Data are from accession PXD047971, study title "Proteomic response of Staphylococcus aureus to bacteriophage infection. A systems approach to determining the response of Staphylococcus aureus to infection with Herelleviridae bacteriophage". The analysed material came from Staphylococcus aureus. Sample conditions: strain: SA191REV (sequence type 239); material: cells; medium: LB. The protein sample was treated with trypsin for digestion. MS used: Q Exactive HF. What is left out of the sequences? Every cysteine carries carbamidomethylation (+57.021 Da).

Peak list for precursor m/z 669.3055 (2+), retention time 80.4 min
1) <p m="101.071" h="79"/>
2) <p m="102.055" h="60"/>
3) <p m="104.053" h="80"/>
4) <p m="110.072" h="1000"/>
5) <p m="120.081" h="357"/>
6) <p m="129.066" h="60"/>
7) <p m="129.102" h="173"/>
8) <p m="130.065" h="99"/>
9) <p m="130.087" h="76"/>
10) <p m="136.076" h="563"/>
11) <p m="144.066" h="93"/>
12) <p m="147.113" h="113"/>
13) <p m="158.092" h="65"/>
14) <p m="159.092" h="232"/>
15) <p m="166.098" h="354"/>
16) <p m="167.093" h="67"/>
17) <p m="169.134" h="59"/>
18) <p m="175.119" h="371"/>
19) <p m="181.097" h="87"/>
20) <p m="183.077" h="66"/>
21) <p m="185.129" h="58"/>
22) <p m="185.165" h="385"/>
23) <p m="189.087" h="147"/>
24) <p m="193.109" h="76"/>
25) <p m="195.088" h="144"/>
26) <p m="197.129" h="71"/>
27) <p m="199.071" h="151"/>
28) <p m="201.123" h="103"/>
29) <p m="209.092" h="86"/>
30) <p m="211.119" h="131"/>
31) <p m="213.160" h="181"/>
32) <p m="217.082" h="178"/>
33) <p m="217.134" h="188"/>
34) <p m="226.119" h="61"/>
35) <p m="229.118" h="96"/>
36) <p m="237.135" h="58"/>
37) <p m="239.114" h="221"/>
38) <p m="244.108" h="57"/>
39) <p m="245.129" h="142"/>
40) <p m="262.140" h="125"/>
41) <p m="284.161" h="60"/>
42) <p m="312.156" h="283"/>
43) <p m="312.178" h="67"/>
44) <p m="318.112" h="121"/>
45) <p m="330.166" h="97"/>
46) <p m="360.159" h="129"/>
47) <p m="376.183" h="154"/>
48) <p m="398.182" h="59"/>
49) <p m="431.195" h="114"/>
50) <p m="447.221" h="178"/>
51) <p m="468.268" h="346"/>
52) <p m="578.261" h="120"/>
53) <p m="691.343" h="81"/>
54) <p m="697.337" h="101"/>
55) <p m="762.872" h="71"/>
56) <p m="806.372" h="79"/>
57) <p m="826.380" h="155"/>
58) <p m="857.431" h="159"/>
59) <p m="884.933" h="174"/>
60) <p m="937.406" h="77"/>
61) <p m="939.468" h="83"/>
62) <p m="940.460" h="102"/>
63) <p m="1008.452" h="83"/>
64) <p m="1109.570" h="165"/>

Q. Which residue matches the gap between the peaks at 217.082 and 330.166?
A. The gap equals 113.084 and corresponds to leucine or isoleucine (L/I), which has a residue mass of 113.084.

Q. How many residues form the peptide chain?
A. It contains 12 residues.

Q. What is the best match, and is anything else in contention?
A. DTIAMDLMANDK
Match confidence: 99%

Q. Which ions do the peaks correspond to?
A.
104.053,imm(M)
129.102,y1-H2O
130.087,y1-NH3
147.113,y1
189.087,a2
199.071,b2-H2O
217.082,b2
262.140,y2
312.156,b3-H2O
318.112,int(AMD)
330.166,b3
360.159,int(MDL)
376.183,y3
431.195,int(IAMD)
447.221,y4
578.261,y5
691.343,y6
806.372,y7
937.406,y8
1008.452,y9